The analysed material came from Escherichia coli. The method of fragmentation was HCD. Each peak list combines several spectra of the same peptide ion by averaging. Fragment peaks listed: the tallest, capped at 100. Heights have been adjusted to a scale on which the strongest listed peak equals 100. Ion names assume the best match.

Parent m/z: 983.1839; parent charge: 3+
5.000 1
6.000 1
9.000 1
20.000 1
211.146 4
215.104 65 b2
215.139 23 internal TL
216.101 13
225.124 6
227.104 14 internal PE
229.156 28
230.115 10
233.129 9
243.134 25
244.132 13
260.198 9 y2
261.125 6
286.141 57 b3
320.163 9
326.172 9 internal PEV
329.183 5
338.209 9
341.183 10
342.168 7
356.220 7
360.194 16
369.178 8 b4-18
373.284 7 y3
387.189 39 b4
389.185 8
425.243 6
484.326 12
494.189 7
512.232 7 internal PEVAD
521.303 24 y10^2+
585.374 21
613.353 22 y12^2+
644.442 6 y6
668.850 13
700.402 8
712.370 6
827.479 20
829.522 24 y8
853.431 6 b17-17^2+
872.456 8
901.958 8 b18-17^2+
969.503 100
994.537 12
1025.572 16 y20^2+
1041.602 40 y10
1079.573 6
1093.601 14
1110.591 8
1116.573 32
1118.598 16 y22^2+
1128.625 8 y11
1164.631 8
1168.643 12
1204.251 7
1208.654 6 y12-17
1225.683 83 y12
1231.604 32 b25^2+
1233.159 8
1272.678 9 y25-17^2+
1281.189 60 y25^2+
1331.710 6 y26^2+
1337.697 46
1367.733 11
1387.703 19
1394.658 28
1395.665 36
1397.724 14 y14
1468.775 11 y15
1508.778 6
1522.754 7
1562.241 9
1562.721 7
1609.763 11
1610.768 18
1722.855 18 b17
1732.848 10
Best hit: DVATPEVADIRNVVAGDPSPDGQGTLLIK
Confidence in the match: 99%
Other possibilities: none in contention
Monoisotopic mass: 2946.5298 Da
Order not fixed by the main ion series: D1-V2, P5-V7, A8-D9, I10-V14, G16-D17, P20-D21, G22-Q23, G24-T25, I28-K29